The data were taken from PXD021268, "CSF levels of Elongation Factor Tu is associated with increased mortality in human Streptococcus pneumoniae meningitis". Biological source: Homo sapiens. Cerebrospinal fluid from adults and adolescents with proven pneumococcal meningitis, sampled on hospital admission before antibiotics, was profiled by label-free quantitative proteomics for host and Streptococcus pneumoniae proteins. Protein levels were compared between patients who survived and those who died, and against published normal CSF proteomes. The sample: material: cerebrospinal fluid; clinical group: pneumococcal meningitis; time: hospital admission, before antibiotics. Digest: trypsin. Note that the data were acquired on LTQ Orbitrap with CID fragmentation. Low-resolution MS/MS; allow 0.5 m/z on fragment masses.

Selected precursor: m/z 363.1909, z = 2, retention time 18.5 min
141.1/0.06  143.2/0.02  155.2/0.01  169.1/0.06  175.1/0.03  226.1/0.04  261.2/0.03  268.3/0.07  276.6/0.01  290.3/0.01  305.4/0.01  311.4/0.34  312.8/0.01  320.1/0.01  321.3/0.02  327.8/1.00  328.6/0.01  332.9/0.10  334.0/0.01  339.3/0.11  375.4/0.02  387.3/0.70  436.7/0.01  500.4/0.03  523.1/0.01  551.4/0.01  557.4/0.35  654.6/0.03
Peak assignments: 175.1 -> y1, 290.3 -> y2, 387.3 -> y3, 268.3 -> b3, 339.3 -> b4, 551.4 -> b6
Ranked matches:
- LPGAPDR	60%